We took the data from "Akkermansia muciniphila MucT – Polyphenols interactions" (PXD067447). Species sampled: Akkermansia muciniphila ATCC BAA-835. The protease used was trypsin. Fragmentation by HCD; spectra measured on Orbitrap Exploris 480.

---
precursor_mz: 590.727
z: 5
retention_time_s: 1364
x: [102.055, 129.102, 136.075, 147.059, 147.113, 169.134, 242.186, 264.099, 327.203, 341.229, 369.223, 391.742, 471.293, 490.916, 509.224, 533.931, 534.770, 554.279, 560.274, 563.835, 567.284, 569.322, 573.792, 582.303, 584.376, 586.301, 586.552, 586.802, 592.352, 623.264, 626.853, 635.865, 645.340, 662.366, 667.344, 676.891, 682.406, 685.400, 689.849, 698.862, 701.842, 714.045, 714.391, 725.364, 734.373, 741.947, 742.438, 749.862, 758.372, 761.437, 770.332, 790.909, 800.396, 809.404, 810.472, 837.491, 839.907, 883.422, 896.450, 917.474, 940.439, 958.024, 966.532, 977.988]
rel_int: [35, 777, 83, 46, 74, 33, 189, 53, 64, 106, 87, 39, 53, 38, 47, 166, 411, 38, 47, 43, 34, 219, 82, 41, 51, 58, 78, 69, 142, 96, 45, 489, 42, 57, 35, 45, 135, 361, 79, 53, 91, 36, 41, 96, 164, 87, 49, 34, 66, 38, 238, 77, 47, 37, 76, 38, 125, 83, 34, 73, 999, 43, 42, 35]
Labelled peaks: 563.84 y10 2+, 592.35 y11 2+, 635.87 y12 2+, 685.40 y13 2+, 741.95 y14 2+, 714.05 y21 3+, 129.10 b2 2+, 810.47 b7, 569.32 b10 2+, 698.86 b13 2+, 734.37 b14 2+, 790.91 b15 2+, 626.85 y12-H2O 2+, 676.89 y13-NH3 2+, 689.85 b13-H2O 2+, 725.36 b14-H2O 2+, 554.28 int(PVEEV), 102.06 immonium E
Leading candidate: KKPVEEVPETDGSAIVSGTEAAVKPVRR - probable, 90%
Mods: none
Theoretical neutral mass: 2948.5931 Da
Matched intensity: 39%
From protein: Transcription termination factor Rho (rho, B2UQ10)
Species: Akkermansia muciniphila
Probably co-isolated: RAIPMIYNKMDHEVQGAMKK/4 at m/z 590.81, with 147.11 y1, 341.23 b3, 662.37 y6, 682.41 b6, 761.44 y7